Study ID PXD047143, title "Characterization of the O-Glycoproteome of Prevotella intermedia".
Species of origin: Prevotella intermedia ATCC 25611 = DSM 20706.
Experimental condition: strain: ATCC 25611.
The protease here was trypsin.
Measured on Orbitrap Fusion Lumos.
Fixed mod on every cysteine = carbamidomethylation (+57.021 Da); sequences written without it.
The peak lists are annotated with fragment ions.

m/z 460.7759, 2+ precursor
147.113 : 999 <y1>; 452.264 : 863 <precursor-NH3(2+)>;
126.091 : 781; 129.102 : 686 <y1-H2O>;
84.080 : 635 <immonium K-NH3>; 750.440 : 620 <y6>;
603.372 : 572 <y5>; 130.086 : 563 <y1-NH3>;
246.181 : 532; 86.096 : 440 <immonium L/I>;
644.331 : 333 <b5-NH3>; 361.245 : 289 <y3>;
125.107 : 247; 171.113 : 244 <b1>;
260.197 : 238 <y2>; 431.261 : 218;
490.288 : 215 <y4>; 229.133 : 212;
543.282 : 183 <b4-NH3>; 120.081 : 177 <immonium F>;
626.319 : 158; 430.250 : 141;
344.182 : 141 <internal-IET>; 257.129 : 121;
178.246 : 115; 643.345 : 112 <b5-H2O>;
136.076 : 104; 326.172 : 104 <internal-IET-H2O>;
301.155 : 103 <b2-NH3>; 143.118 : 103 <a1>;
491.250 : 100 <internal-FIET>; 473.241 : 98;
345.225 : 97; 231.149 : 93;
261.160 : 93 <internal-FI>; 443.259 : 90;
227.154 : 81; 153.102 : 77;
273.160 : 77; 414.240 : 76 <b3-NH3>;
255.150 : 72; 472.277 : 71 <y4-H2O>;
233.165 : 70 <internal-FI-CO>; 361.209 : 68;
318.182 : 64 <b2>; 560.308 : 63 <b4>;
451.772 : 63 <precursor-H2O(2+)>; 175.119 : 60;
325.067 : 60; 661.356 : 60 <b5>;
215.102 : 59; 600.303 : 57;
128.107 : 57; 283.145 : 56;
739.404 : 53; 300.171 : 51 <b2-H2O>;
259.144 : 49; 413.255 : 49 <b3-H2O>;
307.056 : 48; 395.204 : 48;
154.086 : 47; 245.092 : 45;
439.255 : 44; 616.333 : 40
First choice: (+42.01)-KFIETLK
Confidence in the match: 85%
Alternative assignments: (+42.01)-KFLETLK (confidence 5%)
I/L variants: identical fragment masses.
Chemical formula: C44H73N9O12 | Mass error: -0.7 ppm | Intensity explained: 67% | Bonds covered: 6 of 6 | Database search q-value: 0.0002 | Measured neutral mass: 919.537 Da